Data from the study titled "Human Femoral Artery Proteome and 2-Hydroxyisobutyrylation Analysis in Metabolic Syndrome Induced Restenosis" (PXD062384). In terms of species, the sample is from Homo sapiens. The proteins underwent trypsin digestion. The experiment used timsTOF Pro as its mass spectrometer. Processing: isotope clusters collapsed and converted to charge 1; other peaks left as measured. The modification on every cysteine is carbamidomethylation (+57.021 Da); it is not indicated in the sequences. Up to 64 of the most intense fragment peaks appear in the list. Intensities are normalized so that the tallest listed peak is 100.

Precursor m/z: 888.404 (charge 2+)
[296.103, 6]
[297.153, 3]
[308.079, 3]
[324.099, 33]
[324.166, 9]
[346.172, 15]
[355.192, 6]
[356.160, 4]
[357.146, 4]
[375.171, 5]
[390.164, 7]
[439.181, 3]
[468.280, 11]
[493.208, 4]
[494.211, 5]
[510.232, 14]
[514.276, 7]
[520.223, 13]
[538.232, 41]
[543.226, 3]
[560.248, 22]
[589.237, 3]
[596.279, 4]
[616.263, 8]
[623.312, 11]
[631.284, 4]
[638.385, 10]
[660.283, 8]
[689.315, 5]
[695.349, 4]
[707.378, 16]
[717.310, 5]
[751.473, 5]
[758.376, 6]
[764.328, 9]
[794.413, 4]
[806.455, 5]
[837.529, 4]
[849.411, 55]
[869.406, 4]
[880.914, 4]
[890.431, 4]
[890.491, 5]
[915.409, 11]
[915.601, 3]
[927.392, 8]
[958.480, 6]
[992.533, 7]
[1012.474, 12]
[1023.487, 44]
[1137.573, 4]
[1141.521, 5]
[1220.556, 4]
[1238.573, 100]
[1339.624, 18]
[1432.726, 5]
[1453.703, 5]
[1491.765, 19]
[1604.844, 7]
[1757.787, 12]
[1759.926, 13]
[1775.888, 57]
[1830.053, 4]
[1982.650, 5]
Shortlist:
1. YCLTPEYPELGEPAH (confidence 0.99)
Mods: only the fixed ones
Calculated mass: 1774.7872 Da
Explained intensity: 48%
Protein match: Calponin-1 (CNN1, P51911)
Location: 272-286
Matched peaks: a2 (296.103); b2 (324.099); y3 (324.166); CLT internal (375.171); PEY internal (390.164); y5 (510.232); b4-H2O (520.223); b4 (538.232); PEYPE internal (616.263); y6 (623.312); b6 (764.328); y8 (849.411); b7 (927.392); y9 (1012.474); y10 (1141.521); y11-H2O (1220.556); y11 (1238.573); y12 (1339.624)